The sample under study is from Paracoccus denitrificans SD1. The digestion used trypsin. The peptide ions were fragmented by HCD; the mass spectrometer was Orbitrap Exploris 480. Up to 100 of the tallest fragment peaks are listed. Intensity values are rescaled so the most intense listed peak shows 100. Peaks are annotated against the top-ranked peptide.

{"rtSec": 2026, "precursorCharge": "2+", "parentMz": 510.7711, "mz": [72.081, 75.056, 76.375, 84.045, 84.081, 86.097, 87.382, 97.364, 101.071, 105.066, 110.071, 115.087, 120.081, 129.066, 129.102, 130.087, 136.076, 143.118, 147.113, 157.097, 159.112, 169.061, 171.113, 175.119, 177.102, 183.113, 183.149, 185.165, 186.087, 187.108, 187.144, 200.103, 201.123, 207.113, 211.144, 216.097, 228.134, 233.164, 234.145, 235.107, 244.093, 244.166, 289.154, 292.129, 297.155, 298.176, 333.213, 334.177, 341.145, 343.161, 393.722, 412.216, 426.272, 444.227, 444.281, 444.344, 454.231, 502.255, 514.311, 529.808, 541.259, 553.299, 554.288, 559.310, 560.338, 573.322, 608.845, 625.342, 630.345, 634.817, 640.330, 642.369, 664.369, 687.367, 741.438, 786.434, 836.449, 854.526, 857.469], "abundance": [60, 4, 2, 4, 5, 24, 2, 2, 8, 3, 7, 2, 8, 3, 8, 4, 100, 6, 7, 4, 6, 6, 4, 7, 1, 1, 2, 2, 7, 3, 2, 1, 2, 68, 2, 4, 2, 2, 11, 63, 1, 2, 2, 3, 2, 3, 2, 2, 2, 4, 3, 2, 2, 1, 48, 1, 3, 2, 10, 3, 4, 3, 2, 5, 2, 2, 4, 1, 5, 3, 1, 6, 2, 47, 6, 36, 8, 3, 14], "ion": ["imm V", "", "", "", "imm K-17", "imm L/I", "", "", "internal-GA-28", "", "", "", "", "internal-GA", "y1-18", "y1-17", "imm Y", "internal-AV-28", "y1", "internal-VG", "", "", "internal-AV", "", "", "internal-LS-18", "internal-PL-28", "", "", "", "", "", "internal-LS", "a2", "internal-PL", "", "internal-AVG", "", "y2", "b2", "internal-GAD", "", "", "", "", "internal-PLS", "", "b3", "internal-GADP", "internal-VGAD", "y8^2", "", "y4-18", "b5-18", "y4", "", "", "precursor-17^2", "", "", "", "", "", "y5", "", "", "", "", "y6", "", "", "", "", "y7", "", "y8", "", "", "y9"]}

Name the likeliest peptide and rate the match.
YAVGADPLSK
Estimated confidence: near certain

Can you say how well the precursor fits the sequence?
Calculated m/z: 510.7717; error: -1.1 ppm.

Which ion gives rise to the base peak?
The peak at m/z 136.076 is the ion imm Y, which here means the immonium ion of tyrosine.

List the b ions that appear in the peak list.
b2 and b3.

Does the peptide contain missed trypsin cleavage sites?
The peptide contains none.